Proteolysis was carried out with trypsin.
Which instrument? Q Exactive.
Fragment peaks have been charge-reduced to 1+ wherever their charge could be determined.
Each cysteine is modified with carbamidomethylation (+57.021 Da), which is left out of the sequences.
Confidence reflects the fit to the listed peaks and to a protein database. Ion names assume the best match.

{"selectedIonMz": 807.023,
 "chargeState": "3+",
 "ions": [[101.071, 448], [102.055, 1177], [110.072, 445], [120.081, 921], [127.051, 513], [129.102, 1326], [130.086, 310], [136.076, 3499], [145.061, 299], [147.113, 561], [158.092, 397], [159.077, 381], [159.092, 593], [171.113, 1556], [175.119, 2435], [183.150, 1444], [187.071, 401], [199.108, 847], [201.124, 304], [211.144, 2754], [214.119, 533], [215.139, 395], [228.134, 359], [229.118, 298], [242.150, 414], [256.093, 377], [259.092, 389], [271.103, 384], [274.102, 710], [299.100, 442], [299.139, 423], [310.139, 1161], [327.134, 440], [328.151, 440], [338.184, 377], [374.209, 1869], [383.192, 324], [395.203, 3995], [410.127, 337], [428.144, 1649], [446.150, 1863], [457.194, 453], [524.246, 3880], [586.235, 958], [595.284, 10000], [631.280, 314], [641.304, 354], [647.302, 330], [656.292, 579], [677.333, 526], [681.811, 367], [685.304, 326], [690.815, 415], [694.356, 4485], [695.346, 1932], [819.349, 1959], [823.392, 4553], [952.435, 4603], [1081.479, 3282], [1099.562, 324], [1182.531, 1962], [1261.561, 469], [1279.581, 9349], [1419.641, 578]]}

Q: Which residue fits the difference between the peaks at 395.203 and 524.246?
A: The difference is 129.043, which corresponds to glutamate (E), residue mass 129.043.

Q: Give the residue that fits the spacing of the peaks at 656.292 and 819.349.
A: The spacing of 163.057 matches tyrosine (Y), whose residue mass is 163.063.

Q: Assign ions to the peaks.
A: 175.119 -> y1 +R, 338.184 -> y2 +Y, 395.203 -> y3 +G, 524.246 -> y4 +E, 595.284 -> y5 +A, 694.356 -> y6 +V, 823.392 -> y7 +E, 952.435 -> y8 +E, 1081.479 -> y9 +E, 1182.531 -> y10 +T, 1279.581 -> y11 +P, 690.815 -> y12^2+ +T, 446.150 -> b5, 656.292 -> b7 +PL, 819.349 -> b8 +Y, 158.092 -> y1-NH3, 677.333 -> y6-NH3, 1261.561 -> y11-H2O, 631.280 -> y11-H2O^2+, 681.811 -> y12-H2O^2+, 1419.641 -> y13-H2O, 299.100 -> b4-H2O, 428.144 -> b5-H2O, 145.061 -> a2, 159.077 -> int GT, 171.113 -> int VA, 183.150 -> int PL-CO, 187.071 -> int GE, 199.108 -> int TP, 201.124 -> int EV-CO, 211.144 -> int PL, 229.118 -> int EV, 256.093 -> int SGE-H2O, 259.092 -> int EE, 274.102 -> int SGE, 299.139 -> int YY-CO, 310.139 -> int PTE-H2O, 327.134 -> int YY, 328.151 -> int PTE, 374.209 -> int PLY, 457.194 -> int PTEE, 586.235 -> int PTEEE, 685.304 -> int PTEEEV, 102.055 -> imm E, 136.076 -> imm Y

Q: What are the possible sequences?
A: GDSGEPLYYGTPTEEEVAEGYR (prob. 0.99)